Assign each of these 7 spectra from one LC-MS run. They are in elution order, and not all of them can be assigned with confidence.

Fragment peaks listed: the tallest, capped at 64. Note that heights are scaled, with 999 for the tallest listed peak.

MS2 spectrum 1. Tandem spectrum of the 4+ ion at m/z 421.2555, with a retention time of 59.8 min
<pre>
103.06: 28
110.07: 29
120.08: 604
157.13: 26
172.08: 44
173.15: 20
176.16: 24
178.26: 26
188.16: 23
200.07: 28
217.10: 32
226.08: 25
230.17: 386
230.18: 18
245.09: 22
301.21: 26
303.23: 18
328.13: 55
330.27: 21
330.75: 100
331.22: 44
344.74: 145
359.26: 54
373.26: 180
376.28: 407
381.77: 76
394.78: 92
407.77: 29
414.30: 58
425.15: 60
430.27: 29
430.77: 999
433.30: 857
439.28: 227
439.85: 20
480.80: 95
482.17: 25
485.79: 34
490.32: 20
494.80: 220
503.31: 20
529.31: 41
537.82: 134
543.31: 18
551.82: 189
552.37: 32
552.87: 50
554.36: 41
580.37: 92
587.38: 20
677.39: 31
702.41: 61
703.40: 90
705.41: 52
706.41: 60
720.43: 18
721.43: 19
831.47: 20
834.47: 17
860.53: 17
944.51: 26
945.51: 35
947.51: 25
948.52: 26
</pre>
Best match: [TMT6plex]-TK[TMT6plex]GDQNFGK[TMT6plex] [very high, 99%]
Modified residues: a TMT 6/10/11-plex tag on the N-terminus, a TMT 6/10/11-plex tag on K2 and a TMT 6/10/11-plex tag on K9
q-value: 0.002
From protein: Putative cell wall binding repeat 2-containing protein (Dhaf_4483, B8FWI6)
Taxon: Desulfitobacterium hafniense
Residues the ladder does not order: none
Fragment assignments:
<pre>
103.06: 28 unknown
110.07: 29 unknown
120.08: 604 imm(F)
157.13: 26 unknown
172.08: 44 unknown
173.15: 20 unknown
176.16: 24 unknown
178.26: 26 unknown
188.16: 23 unknown
200.07: 28 unknown
217.10: 32 unknown
226.08: 25 unknown
230.17: 386 cleaved tag
230.18: 18 unknown
245.09: 22 unknown
301.21: 26 unknown
303.23: 18 a1
328.13: 55 unknown
330.27: 21 unknown
330.75: 100 unknown
331.22: 44 b1
344.74: 145 b2++
359.26: 54 unknown
373.26: 180 b3++
376.28: 407 y1
381.77: 76 unknown
394.78: 92 unknown
407.77: 29 unknown
414.30: 58 unknown
425.15: 60 unknown
430.27: 29 unknown
430.77: 999 b4++
433.30: 857 y2
439.28: 227 unknown
439.85: 20 unknown
480.80: 95 unknown
482.17: 25 unknown
485.79: 34 b5-H2O++
490.32: 20 unknown
494.80: 220 b5++
503.31: 20 unknown
529.31: 41 unknown
537.82: 134 unknown
543.31: 18 b6-NH3++
551.82: 189 b6++
552.37: 32 unknown
552.87: 50 unknown
554.36: 41 unknown
580.37: 92 y3
587.38: 20 unknown
677.39: 31 y4-NH3
702.41: 61 unknown
703.40: 90 unknown
705.41: 52 unknown
706.41: 60 unknown
720.43: 18 unknown
721.43: 19 unknown
831.47: 20 unknown
834.47: 17 unknown
860.53: 17 b4
944.51: 26 unknown
945.51: 35 unknown
947.51: 25 unknown
948.52: 26 unknown
</pre>

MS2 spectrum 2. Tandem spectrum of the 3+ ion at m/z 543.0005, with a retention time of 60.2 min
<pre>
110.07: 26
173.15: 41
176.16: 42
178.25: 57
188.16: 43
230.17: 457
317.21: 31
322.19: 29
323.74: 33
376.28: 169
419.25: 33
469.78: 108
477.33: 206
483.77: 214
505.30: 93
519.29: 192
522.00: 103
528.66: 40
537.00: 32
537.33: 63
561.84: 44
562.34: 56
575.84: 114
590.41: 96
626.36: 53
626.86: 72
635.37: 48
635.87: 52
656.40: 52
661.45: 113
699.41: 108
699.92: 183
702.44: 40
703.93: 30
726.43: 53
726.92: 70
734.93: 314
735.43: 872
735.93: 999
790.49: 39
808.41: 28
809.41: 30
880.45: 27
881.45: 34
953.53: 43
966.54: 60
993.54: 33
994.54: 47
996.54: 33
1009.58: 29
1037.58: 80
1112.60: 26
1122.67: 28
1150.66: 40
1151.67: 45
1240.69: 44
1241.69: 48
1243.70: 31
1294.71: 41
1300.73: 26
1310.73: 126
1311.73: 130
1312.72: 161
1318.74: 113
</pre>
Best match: [TMT6plex]-SK[TMT6plex]M[Dioxidation]EAITK[TMT6plex] [high, 90%]
Modified residues: a TMT 6/10/11-plex tag on the N-terminus, a TMT 6/10/11-plex tag on K2, dioxidation on M3 and a TMT 6/10/11-plex tag on K8
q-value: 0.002
From protein: CoA-binding domain protein (Dhaf_3087, B8G049)
Taxon: Desulfitobacterium hafniense
Residues the ladder does not order: none
Fragment assignments:
<pre>
110.07: 26 unknown
173.15: 41 unknown
176.16: 42 unknown
178.25: 57 unknown
188.16: 43 unknown
230.17: 457 cleaved tag
317.21: 31 b1
322.19: 29 unknown
323.74: 33 unknown
376.28: 169 y1
419.25: 33 b3++
469.78: 108 unknown
477.33: 206 y2
483.77: 214 b4++
505.30: 93 unknown
519.29: 192 b5++
522.00: 103 unknown
528.66: 40 unknown
537.00: 32 prec-H2O+++
537.33: 63 unknown
561.84: 44 unknown
562.34: 56 unknown
575.84: 114 b6++
590.41: 96 y3
626.36: 53 b7++
626.86: 72 b7++ iso1
635.37: 48 unknown
635.87: 52 unknown
656.40: 52 unknown
661.45: 113 y4
699.41: 108 unknown
699.92: 183 unknown
702.44: 40 unknown
703.93: 30 unknown
726.43: 53 unknown
726.92: 70 unknown
734.93: 314 unknown
735.43: 872 unknown
735.93: 999 unknown
790.49: 39 y5
808.41: 28 unknown
809.41: 30 unknown
880.45: 27 unknown
881.45: 34 unknown
953.53: 43 y6
966.54: 60 b4
993.54: 33 unknown
994.54: 47 unknown
996.54: 33 unknown
1009.58: 29 a5
1037.58: 80 b5
1112.60: 26 unknown
1122.67: 28 a6
1150.66: 40 b6
1151.67: 45 b6 iso1
1240.69: 44 unknown
1241.69: 48 unknown
1243.70: 31 unknown
1294.71: 41 unknown
1300.73: 26 unknown
1310.73: 126 unknown
1311.73: 130 unknown
1312.72: 161 unknown
1318.74: 113 unknown
</pre>

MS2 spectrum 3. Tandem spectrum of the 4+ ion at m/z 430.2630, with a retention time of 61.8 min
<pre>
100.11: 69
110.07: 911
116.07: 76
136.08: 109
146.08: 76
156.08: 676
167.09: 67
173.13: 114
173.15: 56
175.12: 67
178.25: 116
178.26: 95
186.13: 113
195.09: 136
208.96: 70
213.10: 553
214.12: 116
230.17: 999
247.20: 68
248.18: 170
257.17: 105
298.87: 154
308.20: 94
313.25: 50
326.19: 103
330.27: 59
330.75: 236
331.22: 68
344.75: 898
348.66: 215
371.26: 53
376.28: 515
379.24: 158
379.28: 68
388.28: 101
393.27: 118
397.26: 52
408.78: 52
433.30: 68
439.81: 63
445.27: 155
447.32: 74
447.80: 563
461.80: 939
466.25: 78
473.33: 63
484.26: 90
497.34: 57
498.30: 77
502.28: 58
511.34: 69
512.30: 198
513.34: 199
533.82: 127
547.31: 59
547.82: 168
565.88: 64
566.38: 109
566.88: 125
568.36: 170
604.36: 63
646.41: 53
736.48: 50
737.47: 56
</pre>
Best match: [TMT6plex]-TK[TMT6plex]PHVNVGTIGH [very high, 99%]
Modified residues: a TMT 6/10/11-plex tag on the N-terminus and a TMT 6/10/11-plex tag on K2
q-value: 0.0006
From protein: Elongation factor Tu (tuf, B8G1W4)
Taxon: Desulfitobacterium hafniense
Residues the ladder does not order: none
Fragment assignments:
<pre>
100.11: 69 unknown
110.07: 911 imm(H)
116.07: 76 unknown
136.08: 109 unknown
146.08: 76 unknown
156.08: 676 y1
167.09: 67 unknown
173.13: 114 unknown
173.15: 56 unknown
175.12: 67 unknown
178.25: 116 unknown
178.26: 95 unknown
186.13: 113 unknown
195.09: 136 y2-H2O
208.96: 70 unknown
213.10: 553 y2
214.12: 116 y4++
230.17: 999 cleaved tag
247.20: 68 unknown
248.18: 170 unknown
257.17: 105 unknown
298.87: 154 unknown
308.20: 94 b4+++
313.25: 50 unknown
326.19: 103 y3
330.27: 59 unknown
330.75: 236 unknown
331.22: 68 b1
344.75: 898 b2++
348.66: 215 unknown
371.26: 53 unknown
376.28: 515 unknown
379.24: 158 b6+++
379.28: 68 unknown
388.28: 101 unknown
393.27: 118 b3++
397.26: 52 unknown
408.78: 52 unknown
433.30: 68 unknown
439.81: 63 unknown
445.27: 155 unknown
447.32: 74 unknown
447.80: 563 unknown
461.80: 939 b4++
466.25: 78 y5-H2O
473.33: 63 unknown
484.26: 90 y5
497.34: 57 unknown
498.30: 77 unknown
502.28: 58 unknown
511.34: 69 b5++
512.30: 198 unknown
513.34: 199 unknown
533.82: 127 unknown
547.31: 59 unknown
547.82: 168 unknown
565.88: 64 unknown
566.38: 109 unknown
566.88: 125 unknown
568.36: 170 b6++
604.36: 63 unknown
646.41: 53 b8++
736.48: 50 unknown
737.47: 56 unknown
</pre>

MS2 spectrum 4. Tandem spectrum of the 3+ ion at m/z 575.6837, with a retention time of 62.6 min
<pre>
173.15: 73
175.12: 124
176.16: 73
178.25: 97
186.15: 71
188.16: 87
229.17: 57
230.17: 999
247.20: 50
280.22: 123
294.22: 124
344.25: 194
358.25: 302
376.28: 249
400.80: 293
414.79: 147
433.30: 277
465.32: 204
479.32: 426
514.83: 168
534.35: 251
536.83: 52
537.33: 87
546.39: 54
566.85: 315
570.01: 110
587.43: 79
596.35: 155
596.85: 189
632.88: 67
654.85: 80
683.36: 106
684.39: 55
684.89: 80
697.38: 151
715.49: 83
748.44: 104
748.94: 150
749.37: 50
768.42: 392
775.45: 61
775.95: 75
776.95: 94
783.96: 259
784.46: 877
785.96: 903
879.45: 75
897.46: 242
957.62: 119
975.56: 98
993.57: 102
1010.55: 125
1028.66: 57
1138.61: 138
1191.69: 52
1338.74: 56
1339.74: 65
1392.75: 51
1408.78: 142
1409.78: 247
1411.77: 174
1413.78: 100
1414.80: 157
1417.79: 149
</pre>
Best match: [TMT6plex]-K[TMT6plex]QLEAM[Dioxidation]TGK[TMT6plex] [high, 90%]
Modified residues: a TMT 6/10/11-plex tag on the N-terminus, a TMT 6/10/11-plex tag on K1, dioxidation on M6 and a TMT 6/10/11-plex tag on K9
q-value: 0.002
From protein: Small ribosomal subunit protein uS3 (rpsC, B8G1X2)
Taxon: Desulfitobacterium hafniense
Residues the ladder does not order: none
Fragment assignments:
<pre>
173.15: 73 unknown
175.12: 124 unknown
176.16: 73 unknown
178.25: 97 unknown
186.15: 71 unknown
188.16: 87 unknown
229.17: 57 unknown
230.17: 999 cleaved tag
247.20: 50 unknown
280.22: 123 unknown
294.22: 124 b1++
344.25: 194 unknown
358.25: 302 b2++
376.28: 249 y1
400.80: 293 unknown
414.79: 147 b3++
433.30: 277 y2
465.32: 204 unknown
479.32: 426 b4++
514.83: 168 b5++
534.35: 251 y3
536.83: 52 unknown
537.33: 87 unknown
546.39: 54 unknown
566.85: 315 unknown
570.01: 110 prec-NH3+++
587.43: 79 b1
596.35: 155 b6++
596.85: 189 b6++ iso1
632.88: 67 unknown
654.85: 80 unknown
683.36: 106 unknown
684.39: 55 unknown
684.89: 80 unknown
697.38: 151 y4
715.49: 83 b2
748.44: 104 unknown
748.94: 150 unknown
749.37: 50 unknown
768.42: 392 y5
775.45: 61 unknown
775.95: 75 unknown
776.95: 94 unknown
783.96: 259 unknown
784.46: 877 unknown
785.96: 903 unknown
879.45: 75 y6-H2O
897.46: 242 y6
957.62: 119 b4
975.56: 98 unknown
993.57: 102 unknown
1010.55: 125 y7
1028.66: 57 b5
1138.61: 138 y8
1191.69: 52 b6
1338.74: 56 unknown
1339.74: 65 unknown
1392.75: 51 unknown
1408.78: 142 unknown
1409.78: 247 unknown
1411.77: 174 unknown
1413.78: 100 unknown
1414.80: 157 unknown
1417.79: 149 unknown
</pre>

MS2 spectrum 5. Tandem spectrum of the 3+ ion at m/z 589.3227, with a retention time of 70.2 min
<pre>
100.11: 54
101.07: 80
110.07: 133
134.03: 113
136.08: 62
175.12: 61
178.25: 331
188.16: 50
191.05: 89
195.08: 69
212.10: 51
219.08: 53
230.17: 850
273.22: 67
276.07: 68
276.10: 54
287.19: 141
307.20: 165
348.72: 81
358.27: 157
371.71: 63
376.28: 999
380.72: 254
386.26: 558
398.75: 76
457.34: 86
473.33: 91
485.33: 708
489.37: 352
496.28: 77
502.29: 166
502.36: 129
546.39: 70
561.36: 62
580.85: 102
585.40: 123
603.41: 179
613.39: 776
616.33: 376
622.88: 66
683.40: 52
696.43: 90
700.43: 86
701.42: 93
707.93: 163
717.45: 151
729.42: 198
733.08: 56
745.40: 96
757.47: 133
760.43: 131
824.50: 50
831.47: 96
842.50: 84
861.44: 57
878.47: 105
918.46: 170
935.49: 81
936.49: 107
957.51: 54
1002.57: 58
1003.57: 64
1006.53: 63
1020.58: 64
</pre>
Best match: [TMT6plex]-GVVQM[Oxidation]AGC[Carbamidomethyl]N[Deamidated]NLK[TMT6plex] [moderate, 80%]
Fragment assignments:
<pre>
100.11: 54 unknown
101.07: 80 imm(Q)
110.07: 133 unknown
134.03: 113 unknown
136.08: 62 unknown
175.12: 61 unknown
178.25: 331 unknown
188.16: 50 unknown
191.05: 89 unknown
195.08: 69 unknown
212.10: 51 unknown
219.08: 53 internal-M[Oxidation]A
230.17: 850 cleaved tag
273.22: 67 unknown
276.07: 68 internal-C[Carbamidomethyl]N[Deamidated]
276.10: 54 internal-QM[Oxidation]
287.19: 141 b1
307.20: 165 unknown
348.72: 81 unknown
358.27: 157 a2
371.71: 63 unknown
376.28: 999 y1
380.72: 254 unknown
386.26: 558 b2
398.75: 76 unknown
457.34: 86 a3
473.33: 91 unknown
485.33: 708 b3
489.37: 352 y2
496.28: 77 unknown
502.29: 166 unknown
502.36: 129 unknown
546.39: 70 unknown
561.36: 62 unknown
580.85: 102 unknown
585.40: 123 y3-H2O
603.41: 179 y3
613.39: 776 b4
616.33: 376 unknown
622.88: 66 unknown
683.40: 52 unknown
696.43: 90 b5-CH4SO
700.43: 86 y4-H2O
701.42: 93 unknown
707.93: 163 unknown
717.45: 151 unknown
729.42: 198 unknown
733.08: 56 unknown
745.40: 96 unknown
757.47: 133 unknown
760.43: 131 b5
824.50: 50 b7-CH4SO
831.47: 96 b6
842.50: 84 unknown
861.44: 57 y5-NH3
878.47: 105 y5
918.46: 170 y6-NH3
935.49: 81 y6
936.49: 107 unknown
957.51: 54 unknown
1002.57: 58 unknown
1003.57: 64 unknown
1006.53: 63 y7
1020.58: 64 unknown
</pre>

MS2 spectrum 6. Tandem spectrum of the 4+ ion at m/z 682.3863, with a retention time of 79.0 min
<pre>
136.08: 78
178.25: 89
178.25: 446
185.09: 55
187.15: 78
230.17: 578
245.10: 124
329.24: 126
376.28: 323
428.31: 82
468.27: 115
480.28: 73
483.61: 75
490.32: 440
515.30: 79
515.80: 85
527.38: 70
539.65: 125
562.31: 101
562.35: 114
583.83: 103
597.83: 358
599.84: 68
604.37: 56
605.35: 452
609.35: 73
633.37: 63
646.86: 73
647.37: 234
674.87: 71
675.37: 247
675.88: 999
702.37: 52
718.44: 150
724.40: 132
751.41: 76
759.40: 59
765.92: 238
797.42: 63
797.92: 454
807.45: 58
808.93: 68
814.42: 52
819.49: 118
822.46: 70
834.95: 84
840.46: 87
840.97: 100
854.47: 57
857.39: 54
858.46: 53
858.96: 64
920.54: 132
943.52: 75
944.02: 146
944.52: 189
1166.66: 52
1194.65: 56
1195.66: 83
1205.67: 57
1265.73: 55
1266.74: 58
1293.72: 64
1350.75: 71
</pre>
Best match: [TMT6plex]-IHRPSDTSAVGPM[Oxidation]LVTTLN[Deamidated]NK[TMT6plex] [very high, 98%]
Modified residues: a TMT 6/10/11-plex tag on the N-terminus, oxidation on M13, deamidation on N19 and a TMT 6/10/11-plex tag on K21
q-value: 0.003
From protein: Urocanate reductase (Dhaf_4309, B8FUP4)
Taxon: Desulfitobacterium hafniense
Residues the ladder does not order: I1-D6, T7-S8
Fragment assignments:
<pre>
136.08: 78 unknown
178.25: 89 unknown
178.25: 446 unknown
185.09: 55 internal-PS
187.15: 78 unknown
230.17: 578 cleaved tag
245.10: 124 internal-PM[Oxidation]
329.24: 126 unknown
376.28: 323 y1
428.31: 82 unknown
468.27: 115 b6++
480.28: 73 unknown
483.61: 75 unknown
490.32: 440 y2
515.30: 79 unknown
515.80: 85 unknown
527.38: 70 unknown
539.65: 125 unknown
562.31: 101 b8++
562.35: 114 unknown
583.83: 103 unknown
597.83: 358 b9++
599.84: 68 unknown
604.37: 56 unknown
605.35: 452 y3
609.35: 73 unknown
633.37: 63 unknown
646.86: 73 unknown
647.37: 234 b10++
674.87: 71 unknown
675.37: 247 unknown
675.88: 999 b11++
702.37: 52 unknown
718.44: 150 y4
724.40: 132 b12++
751.41: 76 unknown
759.40: 59 unknown
765.92: 238 unknown
797.42: 63 unknown
797.92: 454 b13++
807.45: 58 unknown
808.93: 68 unknown
814.42: 52 unknown
819.49: 118 y5
822.46: 70 unknown
834.95: 84 unknown
840.46: 87 unknown
840.97: 100 unknown
854.47: 57 b14++
857.39: 54 unknown
858.46: 53 unknown
858.96: 64 unknown
920.54: 132 y6
943.52: 75 unknown
944.02: 146 unknown
944.52: 189 unknown
1166.66: 52 a9
1194.65: 56 b9
1195.66: 83 b9 iso1
1205.67: 57 unknown
1265.73: 55 a10
1266.74: 58 a10 iso1
1293.72: 64 b10
1350.75: 71 b11
</pre>

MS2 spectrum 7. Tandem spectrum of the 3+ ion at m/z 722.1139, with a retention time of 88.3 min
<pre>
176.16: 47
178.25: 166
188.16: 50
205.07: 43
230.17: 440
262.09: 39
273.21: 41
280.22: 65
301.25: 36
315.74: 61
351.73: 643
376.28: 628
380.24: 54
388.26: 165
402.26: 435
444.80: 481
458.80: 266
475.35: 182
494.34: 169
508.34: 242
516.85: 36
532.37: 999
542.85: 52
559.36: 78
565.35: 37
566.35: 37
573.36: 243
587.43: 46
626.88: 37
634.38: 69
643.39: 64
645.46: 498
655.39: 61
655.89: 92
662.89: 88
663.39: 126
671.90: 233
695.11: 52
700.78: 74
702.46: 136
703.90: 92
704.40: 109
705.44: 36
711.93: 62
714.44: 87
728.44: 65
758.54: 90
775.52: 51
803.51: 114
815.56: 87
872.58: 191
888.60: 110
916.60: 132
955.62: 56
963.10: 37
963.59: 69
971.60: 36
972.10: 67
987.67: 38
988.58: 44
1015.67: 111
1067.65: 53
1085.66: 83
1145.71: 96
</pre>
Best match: [TMT6plex]-EETK[TMT6plex]AQTLTVQVK[TMT6plex] as its M+2 isotope [high, 85%]
Modified residues: a TMT 6/10/11-plex tag on the N-terminus, a TMT 6/10/11-plex tag on K4 and a TMT 6/10/11-plex tag on K13
From protein: DNA polymerase IV (dinB, B8G1R4)
Taxon: Desulfitobacterium hafniense
Residues the ladder does not order: E1-A5, Q6-T7, V10-Q11
Fragment assignments:
<pre>
176.16: 47 unknown
178.25: 166 unknown
188.16: 50 unknown
205.07: 43 unknown
230.17: 440 unknown
262.09: 39 unknown
273.21: 41 unknown
280.22: 65 unknown
301.25: 36 unknown
315.74: 61 unknown
351.73: 643 y4++
376.28: 628 y1
380.24: 54 unknown
388.26: 165 unknown
402.26: 435 y5++
444.80: 481 unknown
458.80: 266 y6++
475.35: 182 y2
494.34: 169 unknown
508.34: 242 unknown
516.85: 36 unknown
532.37: 999 unknown
542.85: 52 unknown
559.36: 78 unknown
565.35: 37 unknown
566.35: 37 unknown
573.36: 243 y8++
587.43: 46 unknown
626.88: 37 unknown
634.38: 69 unknown
643.39: 64 unknown
645.46: 498 unknown
655.39: 61 unknown
655.89: 92 unknown
662.89: 88 unknown
663.39: 126 unknown
671.90: 233 b8-NH3++
695.11: 52 unknown
700.78: 74 unknown
702.46: 136 y4
703.90: 92 unknown
704.40: 109 unknown
705.44: 36 unknown
711.93: 62 unknown
714.44: 87 unknown
728.44: 65 unknown
758.54: 90 unknown
775.52: 51 unknown
803.51: 114 y5
815.56: 87 unknown
872.58: 191 unknown
888.60: 110 unknown
916.60: 132 y6
955.62: 56 unknown
963.10: 37 unknown
963.59: 69 unknown
971.60: 36 unknown
972.10: 67 unknown
987.67: 38 unknown
988.58: 44 unknown
1015.67: 111 unknown
1067.65: 53 unknown
1085.66: 83 unknown
1145.71: 96 y8
</pre>

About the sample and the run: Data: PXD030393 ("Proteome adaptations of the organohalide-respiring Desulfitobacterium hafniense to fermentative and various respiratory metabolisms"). The sample derives from Desulfitobacterium hafniense DCB-2. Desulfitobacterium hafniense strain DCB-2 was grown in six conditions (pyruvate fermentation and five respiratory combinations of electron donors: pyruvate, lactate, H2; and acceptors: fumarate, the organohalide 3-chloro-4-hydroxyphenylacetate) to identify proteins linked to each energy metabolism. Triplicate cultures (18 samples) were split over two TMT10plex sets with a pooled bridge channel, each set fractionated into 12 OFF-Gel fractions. The sample: strain: DCB-2; material: cells; extract: OFF-Gel peptide fraction; fraction: 11. For digestion, trypsin was used. Tandem mass spectra were obtained on Orbitrap Fusion Lumos by means of HCD fragmentation.